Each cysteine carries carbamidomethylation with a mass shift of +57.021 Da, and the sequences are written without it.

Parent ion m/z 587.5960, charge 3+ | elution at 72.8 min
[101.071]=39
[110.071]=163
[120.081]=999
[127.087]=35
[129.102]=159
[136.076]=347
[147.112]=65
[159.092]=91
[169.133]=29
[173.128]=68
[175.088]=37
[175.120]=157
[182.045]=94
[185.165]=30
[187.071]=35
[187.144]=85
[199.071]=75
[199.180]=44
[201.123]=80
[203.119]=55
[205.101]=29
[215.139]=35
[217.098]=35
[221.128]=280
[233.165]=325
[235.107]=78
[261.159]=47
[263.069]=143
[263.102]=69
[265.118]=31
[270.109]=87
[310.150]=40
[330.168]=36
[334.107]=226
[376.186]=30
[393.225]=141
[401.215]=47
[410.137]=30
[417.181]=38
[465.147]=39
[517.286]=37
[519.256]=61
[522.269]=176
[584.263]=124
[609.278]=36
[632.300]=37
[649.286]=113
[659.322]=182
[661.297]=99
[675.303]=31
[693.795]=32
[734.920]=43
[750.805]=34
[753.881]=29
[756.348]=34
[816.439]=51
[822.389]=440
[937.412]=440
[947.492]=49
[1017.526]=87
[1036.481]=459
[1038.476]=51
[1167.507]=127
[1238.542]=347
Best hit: LFDM(ox)AMVDYHEFAR, probability 0.99
Mods: oxidation on M4 | Formula: C79H113N19O23S2 | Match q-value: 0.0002 | From protein: Dynein-1, subspecies f (Dhc98D, Q9VAV5) | Residues: 1784-1797 | Species: Drosophila melanogaster | Order not fixed by the main ion series: L1-F2, F12-A13
Annotation:
[101.071]=39 = ?
[110.071]=163 = H immonium
[120.081]=999 = F immonium
[127.087]=35 = ?
[129.102]=159 = ?
[136.076]=347 = Y immonium
[147.112]=65 = ?
[159.092]=91 = ?
[169.133]=29 = ?
[173.128]=68 = ?
[175.088]=37 = ?
[175.120]=157 = y1
[182.045]=94 = ?
[185.165]=30 = ?
[187.071]=35 = ?
[187.144]=85 = ?
[199.071]=75 = ?
[199.180]=44 = ?
[201.123]=80 = ?
[203.119]=55 = ?
[205.101]=29 = ?
[215.139]=35 = ?
[217.098]=35 = ?
[221.128]=280 = ?
[233.165]=325 = a2
[235.107]=78 = internal FD-CO
[261.159]=47 = b2
[263.069]=143 = internal DM(ox)
[263.102]=69 = internal FD
[265.118]=31 = ?
[270.109]=87 = ?
[310.150]=40 = ?
[330.168]=36 = y5 2+
[334.107]=226 = internal DM(ox)A
[376.186]=30 = b3
[393.225]=141 = y3
[401.215]=47 = ?
[410.137]=30 = internal FDM(ox)
[417.181]=38 = internal AMVD
[465.147]=39 = internal DM(ox)AM
[517.286]=37 = ?
[519.256]=61 = ?
[522.269]=176 = y4
[584.263]=124 = y9 2+
[609.278]=36 = ?
[632.300]=37 = ?
[649.286]=113 = ?
[659.322]=182 = y5
[661.297]=99 = b6-CH4SO
[675.303]=31 = ?
[693.795]=32 = ?
[734.920]=43 = ?
[750.805]=34 = y12 2+
[753.881]=29 = ?
[756.348]=34 = ?
[816.439]=51 = ?
[822.389]=440 = y6
[937.412]=440 = y7
[947.492]=49 = ?
[1017.526]=87 = ?
[1036.481]=459 = y8
[1038.476]=51 = ?
[1167.507]=127 = y9
[1238.542]=347 = y10

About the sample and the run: Organism: Drosophila melanogaster. The sample: strain: w1118; material: sperm from seminal vesicles; time: 7 days old; medium: cornmeal medium. The peptides result from digestion with trypsin. Acquired on Q Exactive.